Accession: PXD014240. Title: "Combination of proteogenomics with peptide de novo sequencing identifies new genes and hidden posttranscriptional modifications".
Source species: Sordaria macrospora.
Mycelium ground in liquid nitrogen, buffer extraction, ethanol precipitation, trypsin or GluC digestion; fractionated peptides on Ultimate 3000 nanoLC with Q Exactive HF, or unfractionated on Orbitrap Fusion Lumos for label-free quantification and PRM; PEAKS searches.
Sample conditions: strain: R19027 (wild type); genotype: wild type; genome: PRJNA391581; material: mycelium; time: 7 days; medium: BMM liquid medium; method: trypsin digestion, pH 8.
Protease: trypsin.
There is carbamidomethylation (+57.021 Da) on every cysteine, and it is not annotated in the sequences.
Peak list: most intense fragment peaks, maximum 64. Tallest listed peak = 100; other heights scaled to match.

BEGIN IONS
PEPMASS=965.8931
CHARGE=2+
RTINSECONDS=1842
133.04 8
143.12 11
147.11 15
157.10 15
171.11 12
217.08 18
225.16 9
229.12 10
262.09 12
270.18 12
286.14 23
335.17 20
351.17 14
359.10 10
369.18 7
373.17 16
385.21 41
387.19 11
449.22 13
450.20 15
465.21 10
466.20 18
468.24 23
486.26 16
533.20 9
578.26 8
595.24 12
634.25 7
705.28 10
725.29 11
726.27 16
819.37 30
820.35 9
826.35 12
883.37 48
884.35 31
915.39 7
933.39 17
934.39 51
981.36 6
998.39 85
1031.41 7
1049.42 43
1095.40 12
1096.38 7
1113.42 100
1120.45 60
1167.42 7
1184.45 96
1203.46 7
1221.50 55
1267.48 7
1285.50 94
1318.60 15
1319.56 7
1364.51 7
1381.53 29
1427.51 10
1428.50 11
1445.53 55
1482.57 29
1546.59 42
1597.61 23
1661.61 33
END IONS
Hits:
* VGIDTCTADN(deam)GTM(ox)ENGMK, 80%
* VGIDTCTADNGTM(ox)EN(deam)GMK, 5%
Source protein: Methyltransferase (SMACR_05314, A0A8S8ZY20) | Position in protein: 280-297 | Species: Sordaria macrospora | Neutral mass: 1929.772 Da
Peak identities (best match): 147.11 [y1+] | 335.17 [y3+] | 449.22 [y4+] | 578.26 [y5+] | 725.29 [y6+] | 826.35 [y7+] | 883.37 [y8+] | 998.39 [y9+] | 1113.42 [y10+] | 1184.45 [y11+] | 1285.50 [y12+] | 1445.53 [y13+] | 1546.59 [y14+] | 1661.61 [y15+] | 157.10 [b2+] | 270.18 [b3+] | 385.21 [b4+] | 486.26 [b5+] | 933.39 [b9+] | 1482.57 [b14+] | 819.37 [y8-CH4SO+] | 934.39 [y9-CH4SO+] | 981.36 [y9-NH3+] | 1049.42 [y10-CH4SO+] | 1095.40 [y10-H2O+] | 1096.38 [y10-NH3+] | 1120.45 [y11-CH4SO+] | 1167.42 [y11-NH3+] | 1221.50 [y12-CH4SO+] | 1267.48 [y12-H2O+] | 634.25 [y12-H2O++] | 1381.53 [y13-CH4SO+] | 1427.51 [y13-H2O+] | 1428.50 [y13-NH3+] | 1597.61 [y15-CH4SO+] | 468.24 [b5-H2O+] | 915.39 [b9-H2O+] | 1031.41 [b10-NH3+] | 143.12 [int. GI-CO] | 171.11 [int. GI] | 217.08 [int. DT] | 229.12 [int. ID] | 262.09 [int. TC] | 286.14 [int. GID] | 387.19 [int. GIDT]